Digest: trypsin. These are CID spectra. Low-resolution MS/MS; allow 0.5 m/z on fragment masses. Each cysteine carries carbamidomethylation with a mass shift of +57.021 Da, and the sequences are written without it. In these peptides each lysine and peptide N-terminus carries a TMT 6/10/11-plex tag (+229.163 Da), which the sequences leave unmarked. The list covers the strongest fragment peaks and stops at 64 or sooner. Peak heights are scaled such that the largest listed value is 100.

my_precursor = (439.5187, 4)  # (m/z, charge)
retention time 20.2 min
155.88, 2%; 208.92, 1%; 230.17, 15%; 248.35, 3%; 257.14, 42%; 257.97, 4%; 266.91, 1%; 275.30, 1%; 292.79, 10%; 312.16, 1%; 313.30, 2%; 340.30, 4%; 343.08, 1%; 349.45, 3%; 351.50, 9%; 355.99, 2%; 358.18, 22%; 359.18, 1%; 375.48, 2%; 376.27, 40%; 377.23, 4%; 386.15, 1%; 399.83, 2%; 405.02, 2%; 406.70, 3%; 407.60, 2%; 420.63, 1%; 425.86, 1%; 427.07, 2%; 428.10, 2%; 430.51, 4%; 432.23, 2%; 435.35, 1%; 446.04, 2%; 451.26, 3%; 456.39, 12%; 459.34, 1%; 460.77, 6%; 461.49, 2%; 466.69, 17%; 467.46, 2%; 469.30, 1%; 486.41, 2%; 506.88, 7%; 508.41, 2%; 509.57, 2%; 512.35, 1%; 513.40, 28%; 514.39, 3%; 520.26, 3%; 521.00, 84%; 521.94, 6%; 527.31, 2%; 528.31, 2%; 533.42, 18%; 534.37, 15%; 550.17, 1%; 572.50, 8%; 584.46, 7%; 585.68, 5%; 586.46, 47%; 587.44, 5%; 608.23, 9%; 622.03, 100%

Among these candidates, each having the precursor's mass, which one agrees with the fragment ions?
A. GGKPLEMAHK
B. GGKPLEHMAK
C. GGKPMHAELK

The answer is A. In terms of matched b and y ions, the counts are 14 for A, 8 for B and 7 for C.

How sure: 0.98
Fragment assignments:
376.27	y1
513.40	y2
257.14	y2^2+
584.46	y3
292.79	y3^2+
351.50	b3^2+
456.39	b5^2+
521.00	b6^2+
586.46	b7^2+
622.03	b8^2+
358.18	y4^2+ or y1-H2O
377.23	y1 13C
514.39	y2 13C